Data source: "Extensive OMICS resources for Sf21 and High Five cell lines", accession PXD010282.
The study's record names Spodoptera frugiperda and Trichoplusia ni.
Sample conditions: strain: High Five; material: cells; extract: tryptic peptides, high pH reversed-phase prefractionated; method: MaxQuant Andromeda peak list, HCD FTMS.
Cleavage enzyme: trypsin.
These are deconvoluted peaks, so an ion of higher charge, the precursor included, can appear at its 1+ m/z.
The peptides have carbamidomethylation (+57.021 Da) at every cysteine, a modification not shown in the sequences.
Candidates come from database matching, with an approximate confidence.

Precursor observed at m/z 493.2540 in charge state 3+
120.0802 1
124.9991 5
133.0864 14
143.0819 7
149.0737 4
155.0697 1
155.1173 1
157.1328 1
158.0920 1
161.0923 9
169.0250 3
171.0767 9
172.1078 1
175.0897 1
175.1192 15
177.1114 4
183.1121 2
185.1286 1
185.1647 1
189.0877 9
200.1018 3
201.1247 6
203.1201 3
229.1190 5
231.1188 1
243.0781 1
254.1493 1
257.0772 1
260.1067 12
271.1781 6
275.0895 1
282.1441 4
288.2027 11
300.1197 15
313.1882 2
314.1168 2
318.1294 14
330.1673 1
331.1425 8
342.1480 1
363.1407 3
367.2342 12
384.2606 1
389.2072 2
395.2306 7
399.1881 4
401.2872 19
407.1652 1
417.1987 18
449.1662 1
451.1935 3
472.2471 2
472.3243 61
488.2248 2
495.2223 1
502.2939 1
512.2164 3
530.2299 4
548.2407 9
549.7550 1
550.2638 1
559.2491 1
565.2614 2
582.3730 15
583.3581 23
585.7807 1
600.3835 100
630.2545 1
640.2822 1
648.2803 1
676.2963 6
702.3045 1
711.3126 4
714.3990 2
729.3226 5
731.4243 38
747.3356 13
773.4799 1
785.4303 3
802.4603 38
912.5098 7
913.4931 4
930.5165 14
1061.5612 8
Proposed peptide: STEVMQAMQALIR [99%]
Modified residues: none
Calculated monoisotopic mass: 1476.7429 Da
Explained intensity: 79%
Bond coverage: 11 of 12
From protein: Charged multivesicular body protein 3 (LOC113494939, A0A7E5VLV3)
Position in protein: 107-119
Protein's organism: Trichoplusia ni
Assigned peaks:
ion	m/z
y(5)	600.38
y(4)	472.32
y(6)	731.42
y(7)	802.46
y(5)-NH3	583.36
y(3)	401.29
b(4)	417.20
b(3)-H2O	300.12
y(1)	175.12
b(3)	318.13
y(8)	930.52
b(7)	747.34
MQ internal	260.11
y(2)	288.20
b(5)	548.24
b(2)-H2O	171.08
a(2)	161.09
b(2)	189.09
MQA internal	331.14
y(9)	1061.56
b(6)	676.30
y(2)-NH3	271.18
EV-CO internal	201.12
EV internal	229.12
b(7)-H2O	729.32
b(4)-H2O	399.19
y(8)-NH3	913.49
b(5)-H2O	530.23
y(7)-NH3	785.43
QA internal	200.10
VM-CO internal	203.12
y(6)-NH3	714.40
QAL internal	313.19
y(1)-NH3	158.09
y(3)-NH3	384.26
QA-CO internal	172.11
AL-CO internal	157.13
TEV internal	330.17
VM internal	231.12
AL internal	185.13